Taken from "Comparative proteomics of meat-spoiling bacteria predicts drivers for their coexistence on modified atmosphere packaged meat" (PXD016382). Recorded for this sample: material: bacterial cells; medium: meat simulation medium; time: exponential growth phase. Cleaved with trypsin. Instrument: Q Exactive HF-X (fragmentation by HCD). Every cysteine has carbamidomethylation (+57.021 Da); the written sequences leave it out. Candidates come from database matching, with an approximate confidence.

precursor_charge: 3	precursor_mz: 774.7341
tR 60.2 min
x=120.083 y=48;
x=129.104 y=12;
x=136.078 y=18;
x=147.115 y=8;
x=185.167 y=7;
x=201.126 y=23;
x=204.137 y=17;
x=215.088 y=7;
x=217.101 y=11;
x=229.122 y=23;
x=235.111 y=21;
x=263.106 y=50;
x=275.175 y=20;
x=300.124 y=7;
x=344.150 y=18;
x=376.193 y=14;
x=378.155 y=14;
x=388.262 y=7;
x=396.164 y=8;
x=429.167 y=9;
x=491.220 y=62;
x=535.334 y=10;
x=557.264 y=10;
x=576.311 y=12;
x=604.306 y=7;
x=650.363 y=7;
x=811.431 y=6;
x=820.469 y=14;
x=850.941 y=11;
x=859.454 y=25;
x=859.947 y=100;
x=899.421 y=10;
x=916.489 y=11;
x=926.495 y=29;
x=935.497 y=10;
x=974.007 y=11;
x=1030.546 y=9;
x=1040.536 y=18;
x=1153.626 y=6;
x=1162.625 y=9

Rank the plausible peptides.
{"FDIDIPSDEKNLDGLN(+0.98)FLAGK": "99%"}

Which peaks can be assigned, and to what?
F immonium (120.08) | y1-H2O (129.10) | y1 (147.12) | internal-DI-CO (201.13) | y2 (204.14) | internal-DI (229.12) | a2 (235.11) | b2 (263.11) | y3 (275.18) | internal-PSD (300.12) | internal-DID (344.15) | b3 (376.19) | y4 (388.26) | internal-PSDE (429.17) | b4 (491.22) | y5 (535.33) | internal-PSDEK (557.26) | a5 (576.31) | b5 (604.31) | y6 (650.36) | y8 (820.47) | y16-H2O++ (850.94) | y16++ (859.95) | y17++ (916.49) | y9 (935.50) | y18++ (974.01) | y19++ (1030.55) | y11 (1162.63)